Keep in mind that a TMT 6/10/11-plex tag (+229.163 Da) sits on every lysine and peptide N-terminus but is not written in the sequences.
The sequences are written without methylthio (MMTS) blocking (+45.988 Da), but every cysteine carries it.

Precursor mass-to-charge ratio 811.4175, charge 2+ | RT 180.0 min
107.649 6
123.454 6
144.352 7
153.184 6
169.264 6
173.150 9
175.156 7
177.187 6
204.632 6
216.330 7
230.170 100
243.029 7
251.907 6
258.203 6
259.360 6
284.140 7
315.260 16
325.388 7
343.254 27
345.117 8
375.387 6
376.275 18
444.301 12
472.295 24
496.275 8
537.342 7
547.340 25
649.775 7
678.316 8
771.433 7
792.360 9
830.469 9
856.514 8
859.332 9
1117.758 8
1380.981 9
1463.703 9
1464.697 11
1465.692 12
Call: LECGGGPWGNK
Posterior probability: 0.99
Alternatives: none in contention
Theoretical neutral mass: 1620.8158 Da | Error: +2.9 ppm | Matched intensity: 54% | Cleavages seen: 6 of 10 | Measured neutral mass: 1620.820 Da
Identified fragments: {"230.170": "intact tag", "315.260": "a(1)", "343.254": "b(1)", "376.275": "y(1)", "444.301": "a(2)", "472.295": "b(2)", "547.340": "y(3)", "678.316": "b(4)", "792.360": "b(6)", "830.469": "y(5)"}

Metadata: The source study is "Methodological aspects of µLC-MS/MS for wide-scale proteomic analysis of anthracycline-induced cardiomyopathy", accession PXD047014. The sample comes from Oryctolagus cuniculus. The proteins underwent trypsin digestion. Instrument: Q Exactive; fragmentation: HCD.